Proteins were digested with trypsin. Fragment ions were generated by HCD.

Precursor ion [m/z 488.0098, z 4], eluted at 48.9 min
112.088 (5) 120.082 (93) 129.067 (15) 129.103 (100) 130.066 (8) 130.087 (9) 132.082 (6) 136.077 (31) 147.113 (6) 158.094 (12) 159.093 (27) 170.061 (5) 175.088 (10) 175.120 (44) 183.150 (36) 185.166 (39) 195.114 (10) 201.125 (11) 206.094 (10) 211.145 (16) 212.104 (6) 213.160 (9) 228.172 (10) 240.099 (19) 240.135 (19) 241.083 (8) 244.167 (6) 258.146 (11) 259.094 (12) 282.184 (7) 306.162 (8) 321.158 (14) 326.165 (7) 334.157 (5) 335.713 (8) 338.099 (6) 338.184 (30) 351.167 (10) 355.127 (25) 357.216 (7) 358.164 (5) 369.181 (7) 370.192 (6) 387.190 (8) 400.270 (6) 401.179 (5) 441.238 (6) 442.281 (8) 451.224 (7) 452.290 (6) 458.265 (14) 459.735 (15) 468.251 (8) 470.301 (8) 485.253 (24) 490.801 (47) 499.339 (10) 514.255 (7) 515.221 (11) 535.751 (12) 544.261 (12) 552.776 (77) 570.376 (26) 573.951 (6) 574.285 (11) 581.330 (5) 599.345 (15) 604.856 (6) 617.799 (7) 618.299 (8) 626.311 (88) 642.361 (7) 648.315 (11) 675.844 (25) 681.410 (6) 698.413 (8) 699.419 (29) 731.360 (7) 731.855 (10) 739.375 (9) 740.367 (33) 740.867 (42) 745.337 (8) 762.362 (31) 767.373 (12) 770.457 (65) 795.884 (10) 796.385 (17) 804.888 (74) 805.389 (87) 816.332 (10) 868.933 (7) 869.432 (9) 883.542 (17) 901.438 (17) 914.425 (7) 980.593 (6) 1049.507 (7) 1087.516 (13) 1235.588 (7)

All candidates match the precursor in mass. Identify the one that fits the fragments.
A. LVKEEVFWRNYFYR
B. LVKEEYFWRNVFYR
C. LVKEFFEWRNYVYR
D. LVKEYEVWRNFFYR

The answer is A. Totals of matched b and y ions: 16 for A, 10 for B, 7 for C and 8 for D.

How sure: very strong
Matched peaks:
112.088: immonium R-NH3
120.082: immonium F
136.077: immonium Y
158.094: y1-NH3
159.093: immonium W
175.120: y1
185.166: a2
213.160: b2
228.172: VK internal
240.135: KE-H2O internal
241.083: EE-H2O internal
258.146: KE internal
259.094: EE internal
306.162: FW-CO internal
321.158: y2-NH3
334.157: FW internal
338.184: y2
357.216: VKE internal
358.164: EEV internal
369.181: KEE-H2O internal
387.190: KEE internal
451.224: y6-NH3^2
452.290: b4-H2O
459.735: y6^2
470.301: b4
485.253: y3
544.261: y7-NH3^2
552.776: y7^2
581.330: b5-H2O
599.345: b5
617.799: y8-NH3^2
618.299: y8-NH3^2 13C
626.311: y8^2
648.315: y4
675.844: y9^2
698.413: b6
731.360: y10-H2O^2
731.855: y10-NH3^2
740.367: y10^2
740.867: y10^2 13C
745.337: y5-NH3
762.362: y5
795.884: y11-H2O^2
796.385: y11-H2O^2 13C
804.888: y11^2
805.389: y11^2 13C
868.933: y12^2
869.432: y12^2 13C
901.438: y6-NH3
1087.516: y7-NH3